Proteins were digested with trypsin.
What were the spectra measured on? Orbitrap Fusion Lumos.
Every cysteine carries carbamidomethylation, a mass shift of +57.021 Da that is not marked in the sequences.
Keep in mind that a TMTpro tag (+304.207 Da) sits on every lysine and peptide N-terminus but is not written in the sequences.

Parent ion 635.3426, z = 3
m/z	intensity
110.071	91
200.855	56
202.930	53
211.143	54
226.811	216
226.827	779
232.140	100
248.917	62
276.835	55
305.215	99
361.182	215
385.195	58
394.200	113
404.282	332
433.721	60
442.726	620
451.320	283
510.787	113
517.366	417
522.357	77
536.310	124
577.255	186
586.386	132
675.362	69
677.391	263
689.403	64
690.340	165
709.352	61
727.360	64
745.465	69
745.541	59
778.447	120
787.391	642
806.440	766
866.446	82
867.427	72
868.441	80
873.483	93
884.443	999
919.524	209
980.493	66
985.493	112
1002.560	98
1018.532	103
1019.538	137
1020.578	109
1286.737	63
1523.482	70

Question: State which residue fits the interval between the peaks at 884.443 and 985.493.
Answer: Delta = 101.050; match: threonine (T) (residue mass 101.048).

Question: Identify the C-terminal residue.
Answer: The residue is arginine (R).

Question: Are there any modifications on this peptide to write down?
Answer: Negative.

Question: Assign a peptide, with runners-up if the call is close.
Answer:
* VLCELTPPLTDEGR - firm, 99%

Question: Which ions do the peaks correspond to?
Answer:
* 211.14 = internal PL
* 232.14 = y2+
* 305.22 = tag ion
* 361.18 = y3+
* 385.20 = y7-H2O++
* 394.20 = y7++
* 404.28 = b1+
* 433.72 = y8-H2O++
* 442.73 = y8++
* 517.37 = b2+
* 577.26 = y5+
* 677.39 = b3+
* 690.34 = y6+
* 778.45 = a4+
* 787.39 = y7+
* 806.44 = b4+
* 884.44 = y8+
* 919.52 = b5+
* 985.49 = y9+
* 1002.56 = b6-H2O+
* 1020.58 = b6+

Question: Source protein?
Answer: Arginine N-succinyltransferase (astA, Q6MRF7), residues 161 to 174.